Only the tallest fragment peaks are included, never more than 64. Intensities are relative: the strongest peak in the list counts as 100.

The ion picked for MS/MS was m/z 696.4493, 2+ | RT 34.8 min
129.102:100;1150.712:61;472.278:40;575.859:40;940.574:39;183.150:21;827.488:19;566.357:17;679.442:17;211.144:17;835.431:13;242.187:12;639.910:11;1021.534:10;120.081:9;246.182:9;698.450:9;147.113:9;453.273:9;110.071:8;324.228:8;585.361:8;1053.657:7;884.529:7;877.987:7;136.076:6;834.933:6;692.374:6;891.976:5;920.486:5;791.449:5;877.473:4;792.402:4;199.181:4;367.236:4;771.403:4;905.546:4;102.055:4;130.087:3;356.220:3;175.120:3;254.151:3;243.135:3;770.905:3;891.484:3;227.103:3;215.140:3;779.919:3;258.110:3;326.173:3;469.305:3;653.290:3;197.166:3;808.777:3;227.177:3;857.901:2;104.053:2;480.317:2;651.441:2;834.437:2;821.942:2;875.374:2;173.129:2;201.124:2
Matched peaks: y1+ = 147.113 | y2+ = 246.182 | y4+ = 472.278 | y5+ = 585.361 | y6+ = 698.450 | y7+ = 827.488 | y8+ = 940.574 | y9+ = 1053.657 | y10+ = 1150.712 | y10++ = 575.859 | y11++ = 639.910 | b2+ = 242.187 | y1-H2O+ = 129.102 | y1-NH3+ = 130.087 | internal-PI-CO = 183.150 | internal-IL-CO = 199.181 | internal-PI = 211.144 | internal-LE-CO = 215.140 | internal-PE = 227.103 | internal-IL = 227.177 | internal-LE = 243.135 | internal-PIL = 324.228 | internal-PEV = 326.173 | internal-ILE = 356.220 | internal-PILE = 453.273 | internal-ILEL = 469.305 | internal-PILEL = 566.357 | internal-PILELI = 679.442 | imm E = 102.055
Leading candidate: IKPILELIPEVK (confidence 0.99)
Modifications: none
Elemental formula: C67H118N14O17
Theoretical neutral mass: 1390.8799 Da
Precursor mass error: +2.9 ppm
Bonds covered: 10 of 11
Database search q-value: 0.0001
From protein: Protein translocase subunit SecY (secY, Q6LXD0)
Position in protein: 8-19
Measured neutral mass: 1390.884 Da

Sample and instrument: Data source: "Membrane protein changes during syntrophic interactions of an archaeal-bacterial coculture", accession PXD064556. Species in the dataset: Nitratidesulfovibrio vulgaris str. Hildenborough and Methanococcus maripaludis S2. Recorded for this sample: treatment: monoculture; material: whole cells; medium: CCMA medium, anaerobic, 37 °C; time: stationary phase. The proteins were cleaved with trypsin. MS instrument: Orbitrap Exploris 480 | fragmentation: HCD.